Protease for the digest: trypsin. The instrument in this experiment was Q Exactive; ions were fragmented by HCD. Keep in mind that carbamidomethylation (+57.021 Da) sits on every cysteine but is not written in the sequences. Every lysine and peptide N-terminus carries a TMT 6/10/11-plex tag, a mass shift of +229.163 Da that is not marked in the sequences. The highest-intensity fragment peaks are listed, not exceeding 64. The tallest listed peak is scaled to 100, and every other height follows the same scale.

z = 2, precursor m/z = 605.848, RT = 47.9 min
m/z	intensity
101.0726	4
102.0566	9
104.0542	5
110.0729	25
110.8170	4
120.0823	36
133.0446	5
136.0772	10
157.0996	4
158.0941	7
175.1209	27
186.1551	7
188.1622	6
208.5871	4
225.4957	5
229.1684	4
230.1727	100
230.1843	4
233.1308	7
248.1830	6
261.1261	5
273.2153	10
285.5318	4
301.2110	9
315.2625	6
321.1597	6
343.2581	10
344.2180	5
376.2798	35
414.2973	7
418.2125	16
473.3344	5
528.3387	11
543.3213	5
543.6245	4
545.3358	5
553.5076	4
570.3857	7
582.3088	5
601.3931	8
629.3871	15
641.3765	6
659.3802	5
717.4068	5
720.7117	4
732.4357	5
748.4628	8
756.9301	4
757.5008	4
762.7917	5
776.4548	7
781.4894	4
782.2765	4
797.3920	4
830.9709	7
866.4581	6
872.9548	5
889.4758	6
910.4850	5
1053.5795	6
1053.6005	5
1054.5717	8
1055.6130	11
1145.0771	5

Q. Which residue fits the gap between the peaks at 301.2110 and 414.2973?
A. A difference of 113.0863 is observed; it matches leucine or isoleucine (L/I), residue mass 113.0841.

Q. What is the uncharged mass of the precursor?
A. 1209.681 Da, where the mass equals 2 times (m/z − 1.00728).

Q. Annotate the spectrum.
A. tag ion 230.1727 | imm(F) 120.0823 | y1+ 175.1209 | y3-NH3+ 418.2125 | b4+ 629.3871 | b3+ 528.3387 | a1+ 273.2153 | imm(Y) 136.0772 | b1+ 301.2110 | a4+ 601.3931 | a5+ 748.4628 | y1-NH3+ 158.0941 | b5+ 776.4548 | b2+ 414.2973 | y2-NH3+ 321.1597 | y7+ 910.4850 | y4+ 582.3088 | y6+ 797.3920

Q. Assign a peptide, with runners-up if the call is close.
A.
1) AINTFPYR, 0.99

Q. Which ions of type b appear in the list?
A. b1, b2, b3, b4 and b5.